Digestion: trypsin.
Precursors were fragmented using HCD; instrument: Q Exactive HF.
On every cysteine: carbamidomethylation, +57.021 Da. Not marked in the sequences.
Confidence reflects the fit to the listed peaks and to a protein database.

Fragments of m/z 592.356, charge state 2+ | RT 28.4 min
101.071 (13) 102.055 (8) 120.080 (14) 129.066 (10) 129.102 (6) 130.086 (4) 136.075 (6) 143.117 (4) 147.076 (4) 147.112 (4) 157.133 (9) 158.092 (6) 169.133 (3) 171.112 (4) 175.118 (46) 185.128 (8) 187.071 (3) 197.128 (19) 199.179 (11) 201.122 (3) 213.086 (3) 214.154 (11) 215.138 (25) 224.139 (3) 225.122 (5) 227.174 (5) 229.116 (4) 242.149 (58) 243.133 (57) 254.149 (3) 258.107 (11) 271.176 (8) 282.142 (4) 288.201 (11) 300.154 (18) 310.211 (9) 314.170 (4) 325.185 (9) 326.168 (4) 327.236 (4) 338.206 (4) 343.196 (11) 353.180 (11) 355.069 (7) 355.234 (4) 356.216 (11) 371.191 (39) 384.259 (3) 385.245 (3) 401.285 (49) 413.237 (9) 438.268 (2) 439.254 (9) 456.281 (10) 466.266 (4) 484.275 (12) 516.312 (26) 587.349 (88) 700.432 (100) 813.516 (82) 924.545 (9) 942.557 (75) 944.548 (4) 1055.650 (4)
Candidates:
* GAIELIADLLR: 0.99
Molecular formula: C53H94N14O16; Monoisotopic mass: 1182.6972 Da; Intensity explained: 86%; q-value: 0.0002; Precursor neutral mass: 1182.697 Da
What each peak is: a2 = 101.071 | immonium E = 102.055 | b2 = 129.066 | internal AI-28 = 157.133 | y1-17 = 158.092 | y1 = 175.118 | internal AI = 185.128 | internal AD = 187.071 | internal LI-28 = 199.179 | internal DL-28 = 201.122 | a3 = 214.154 | internal IE-28 = 215.138 | b3-18 = 224.139 | internal IE-18 = 225.122 | internal LI = 227.174 | internal DL = 229.116 | b3 = 242.149 | internal IE = 243.133 | y2-17 = 271.176 | y2 = 288.201 | internal IAD = 300.154 | internal AIE = 314.170 | internal IEL-18 = 338.206 | a4 = 343.196 | b4-18 = 353.180 | internal IEL = 356.216 | b4 = 371.191 | y3-17 = 384.259 | y3 = 401.285 | internal LIAD = 413.237 | a5 = 456.281 | b5-18 = 466.266 | b5 = 484.275 | y4 = 516.312 | y5 = 587.349 | y6 = 700.432 | y7 = 813.516 | y8-18 = 924.545 | y8 = 942.557 | y9 = 1055.650